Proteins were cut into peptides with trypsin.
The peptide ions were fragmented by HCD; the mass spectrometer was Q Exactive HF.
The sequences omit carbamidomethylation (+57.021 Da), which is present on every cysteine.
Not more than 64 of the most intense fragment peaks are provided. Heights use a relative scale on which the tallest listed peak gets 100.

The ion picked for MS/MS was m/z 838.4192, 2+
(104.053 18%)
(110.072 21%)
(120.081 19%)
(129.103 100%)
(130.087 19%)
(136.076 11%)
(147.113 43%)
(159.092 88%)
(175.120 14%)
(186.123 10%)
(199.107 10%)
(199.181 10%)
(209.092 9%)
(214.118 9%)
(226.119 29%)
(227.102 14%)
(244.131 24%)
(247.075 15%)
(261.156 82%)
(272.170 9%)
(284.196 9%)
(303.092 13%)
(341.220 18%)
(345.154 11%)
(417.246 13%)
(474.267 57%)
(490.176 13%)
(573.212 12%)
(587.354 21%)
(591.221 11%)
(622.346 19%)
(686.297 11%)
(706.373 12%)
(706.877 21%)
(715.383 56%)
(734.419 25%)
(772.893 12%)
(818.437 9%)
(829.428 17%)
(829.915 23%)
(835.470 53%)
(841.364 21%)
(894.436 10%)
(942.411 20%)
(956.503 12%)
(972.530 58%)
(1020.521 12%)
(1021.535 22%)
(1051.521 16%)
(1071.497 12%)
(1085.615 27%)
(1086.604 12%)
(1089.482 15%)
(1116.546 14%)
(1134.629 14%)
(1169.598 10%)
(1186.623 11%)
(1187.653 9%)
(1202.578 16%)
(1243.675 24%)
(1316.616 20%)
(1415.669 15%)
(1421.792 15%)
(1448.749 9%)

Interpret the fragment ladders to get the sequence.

The uncharged mass of the precursor at m/z 838.4192 (2+) is 1674.824 Da.

The y series goes from the C-terminus, and its starting value is water plus a proton (19.018):
y1 147.113: +128.095 = K
y2 261.156: +114.043 = N
y 417.246: +156.090 = tentatively R, or G + V, order unknown
y 474.267: +57.021 = G
y 587.354: +113.087 = L/I
y 734.419: +147.065 = F
y 835.470: +101.051 = T
y 972.530: +137.060 = H
y 1085.615: +113.085 = L/I
y 1243.675: +158.060 = tentatively A + S, or G + T, order unknown
Difference between MH+ and the last y ion: 432.16 = a stretch of undetermined residues

With a proton (1.007) as the starting point, the b ladder from the N-terminus reads:
b2 247.075: +246.068 = tentatively D + M, order unknown
b4 490.176: +243.101 = tentatively D + Q, or E + N, or G + W, order unknown
b5 591.221: +101.045 = T
b7 841.364: +250.143 = tentatively H + L/I, order unknown
b8 942.411: +101.047 = T
b9 1089.482: +147.071 = F
b10 1202.578: +113.096 = L/I
b 1316.616: +114.038 = perhaps N, or G + G
b 1415.669: +99.053 = V
The last b ion falls 242.15 short of MH+ minus water, which corresponds to tentatively K + N, order unknown

b 247.075 plus y 1243.675 differs from the neutral mass plus two protons by 186.09 = W
b 490.176 plus y 1243.675 differs from the neutral mass plus two protons by 57.01 = G
b 1316.616 plus y 417.246 differs from the neutral mass plus two protons by 57.02 = G

These singly charged ions give only part of the sequence: <gap 246.068>WGTLHTFLGGVNK. Any L could be I.

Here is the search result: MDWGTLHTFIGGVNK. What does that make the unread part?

246.068: MD, 246.067 by calculation
Its calculated mass is 1674.819 Da, and the precursor gives 1674.824.

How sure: 99%
Peak annotations: 104.05 (immonium M); 110.07 (immonium H); 120.08 (immonium F); 129.10 (y1-H2O+); 130.09 (y1-NH3+); 147.11 (y1+); 159.09 (immonium W); 186.12 (VN-CO internal); 214.12 (VN internal); 244.13 (y2-NH3+); 247.08 (b2+); 261.16 (y2+); 345.15 (WGT internal); 417.25 (y4+); 474.27 (y5+); 490.18 (b4+); 573.21 (b5-H2O+); 587.35 (y6+); 591.22 (b5+); 622.35 (y12++); 686.30 (b6-H2O+); 706.37 (y13-H2O++); 706.88 (y13-NH3++); 715.38 (y13++); 734.42 (y7+); 772.89 (y14++); 818.44 (y8-NH3+); 829.92 (prec-NH3++); 835.47 (y8+); 841.36 (b7+); 942.41 (b8+); 972.53 (y9+); 1085.62 (y10+); 1089.48 (b9+); 1202.58 (b10+); 1243.68 (y12+); 1316.62 (b12+); 1415.67 (b13+)